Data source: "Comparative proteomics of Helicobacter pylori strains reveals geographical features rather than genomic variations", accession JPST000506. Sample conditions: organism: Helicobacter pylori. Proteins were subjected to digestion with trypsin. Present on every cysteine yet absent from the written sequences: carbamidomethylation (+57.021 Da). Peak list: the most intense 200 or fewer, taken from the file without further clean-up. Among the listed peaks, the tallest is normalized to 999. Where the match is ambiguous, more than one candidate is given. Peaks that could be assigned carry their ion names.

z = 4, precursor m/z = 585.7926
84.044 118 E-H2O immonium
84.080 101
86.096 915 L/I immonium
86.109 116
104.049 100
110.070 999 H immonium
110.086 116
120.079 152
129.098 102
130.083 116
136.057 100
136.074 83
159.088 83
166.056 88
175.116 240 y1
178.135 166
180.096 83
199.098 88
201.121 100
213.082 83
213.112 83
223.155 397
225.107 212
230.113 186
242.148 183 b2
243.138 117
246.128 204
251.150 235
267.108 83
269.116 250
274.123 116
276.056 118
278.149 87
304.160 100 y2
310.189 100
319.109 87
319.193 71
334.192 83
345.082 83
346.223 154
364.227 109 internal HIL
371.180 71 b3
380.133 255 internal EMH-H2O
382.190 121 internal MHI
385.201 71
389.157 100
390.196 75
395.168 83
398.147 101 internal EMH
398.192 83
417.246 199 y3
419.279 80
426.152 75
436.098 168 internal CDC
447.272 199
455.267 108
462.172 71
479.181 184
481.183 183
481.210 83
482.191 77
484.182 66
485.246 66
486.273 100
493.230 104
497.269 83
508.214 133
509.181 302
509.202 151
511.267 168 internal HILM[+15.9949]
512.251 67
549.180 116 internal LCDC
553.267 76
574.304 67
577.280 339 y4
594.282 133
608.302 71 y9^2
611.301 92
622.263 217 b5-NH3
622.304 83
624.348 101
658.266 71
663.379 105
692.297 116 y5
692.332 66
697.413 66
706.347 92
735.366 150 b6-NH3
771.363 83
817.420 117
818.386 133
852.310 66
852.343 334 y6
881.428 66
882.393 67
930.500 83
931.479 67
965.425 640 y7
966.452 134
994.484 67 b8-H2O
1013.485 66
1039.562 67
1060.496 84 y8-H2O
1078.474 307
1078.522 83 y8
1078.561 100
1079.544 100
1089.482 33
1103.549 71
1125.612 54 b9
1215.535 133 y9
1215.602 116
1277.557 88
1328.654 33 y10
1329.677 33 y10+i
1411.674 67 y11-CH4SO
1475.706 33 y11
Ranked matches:
1. IQEMHILM[+15.9949]IHILCDCIER - tentative, 60%
2. IQEM[+15.9949]HILMIHILCDCIER - speculative, 35%
From protein: Phosphoheptose isomerase (gmhA, O25528); Taxon: Helicobacter pylori; Neutral mass: 2339.141 Da